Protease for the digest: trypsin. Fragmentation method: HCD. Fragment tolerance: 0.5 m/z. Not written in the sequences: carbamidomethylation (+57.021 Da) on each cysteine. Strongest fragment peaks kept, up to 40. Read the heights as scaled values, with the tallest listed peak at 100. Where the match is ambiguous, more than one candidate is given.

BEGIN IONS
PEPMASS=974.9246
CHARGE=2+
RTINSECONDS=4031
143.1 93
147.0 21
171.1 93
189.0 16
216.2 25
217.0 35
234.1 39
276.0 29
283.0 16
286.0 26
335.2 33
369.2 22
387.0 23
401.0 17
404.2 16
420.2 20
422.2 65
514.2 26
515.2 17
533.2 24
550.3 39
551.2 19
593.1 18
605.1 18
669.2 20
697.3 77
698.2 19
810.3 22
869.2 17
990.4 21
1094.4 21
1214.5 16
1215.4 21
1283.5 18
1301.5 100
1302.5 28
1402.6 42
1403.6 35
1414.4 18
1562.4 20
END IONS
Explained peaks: a2+ = 143.1, y1+ = 147.0, b2+ = 171.1, y2-H2O+ = 216.2, y2-NH3+ = 217.0, y2+ = 234.1, y3+ = 335.2, b4-H2O+ = 369.2, b4+ = 387.0, y4-H2O+ = 404.2, y4+ = 422.2, y5-NH3+ = 533.2, y5+ = 550.3, y5+ isotope = 551.2, y6+ = 697.3, y6+ isotope = 698.2, y7+ = 810.3, y10+ = 1214.5, y11-H2O+ = 1283.5, y11+ = 1301.5, y11+ isotope = 1302.5, y12+ = 1402.6, y12+ isotope = 1403.6
Interpretation: AVTDCTSN[-17.0265]FCLFQSTSK
Posterior probability: 70%
Precursor neutral mass: 1947.835 Da